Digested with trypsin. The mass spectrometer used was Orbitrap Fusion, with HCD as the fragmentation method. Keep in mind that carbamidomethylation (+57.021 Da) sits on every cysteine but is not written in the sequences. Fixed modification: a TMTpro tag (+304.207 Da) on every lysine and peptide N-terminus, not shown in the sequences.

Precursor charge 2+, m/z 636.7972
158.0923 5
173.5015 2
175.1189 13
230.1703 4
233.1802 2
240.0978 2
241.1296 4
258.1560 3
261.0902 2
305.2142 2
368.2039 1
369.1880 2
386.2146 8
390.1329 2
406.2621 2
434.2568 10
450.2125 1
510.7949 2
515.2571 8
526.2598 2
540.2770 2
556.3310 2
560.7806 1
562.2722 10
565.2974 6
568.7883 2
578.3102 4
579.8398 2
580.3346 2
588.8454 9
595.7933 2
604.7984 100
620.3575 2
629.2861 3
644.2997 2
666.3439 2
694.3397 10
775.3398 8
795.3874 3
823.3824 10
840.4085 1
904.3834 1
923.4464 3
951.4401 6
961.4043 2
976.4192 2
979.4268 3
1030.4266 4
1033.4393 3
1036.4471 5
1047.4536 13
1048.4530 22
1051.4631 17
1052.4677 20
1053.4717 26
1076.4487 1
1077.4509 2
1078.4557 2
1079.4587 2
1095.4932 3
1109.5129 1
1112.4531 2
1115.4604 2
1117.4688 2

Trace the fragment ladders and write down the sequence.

Precursor at m/z 636.7972 and 2+, hence neutral mass 1271.580 Da.

b-ion ladder, read starting at the N-terminus, from a single proton (1.007):
b1 434.2568: +433.2495 = E with the terminal +304.21
b2 565.2974: +131.0406 = M
b3 694.3397: +129.0423 = E
b4 823.3824: +129.0427 = E
b5 951.4401: +128.0577 = Q
Gap between the last b ion and the whole peptide (MH+, less water): 303.14 = possibly M(+15.99) + R (order not shown)

That gives EMEEQ[gap 303.14]; these steps do not settle the rest.

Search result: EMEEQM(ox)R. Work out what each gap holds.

M(ox)R weighs 303.137, for the gap of 303.14.
Its calculated mass is 1271.581 Da, and the precursor gives 1271.580.

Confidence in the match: 0.99
Assignments: 604.7984 (precursor-CH4SO++) | 175.1189 (y1) | 823.3824 (b4) | 694.3397 (b3) | 434.2568 (b1) | 386.2146 (y3-CH4SO) | 775.3398 (y6-CH4SO) | 515.2571 (y4-CH4SO) | 951.4401 (b5) | 565.2974 (b2) | 158.0923 (y1-NH3) | 923.4464 (a5) | 795.3874 (a4) | 258.1560 (y2-CH4SO) | 406.2621 (a1) | 666.3439 (a3) | 644.2997 (y5-CH4SO) | 305.2142 (cleaved tag) | 450.2125 (y3)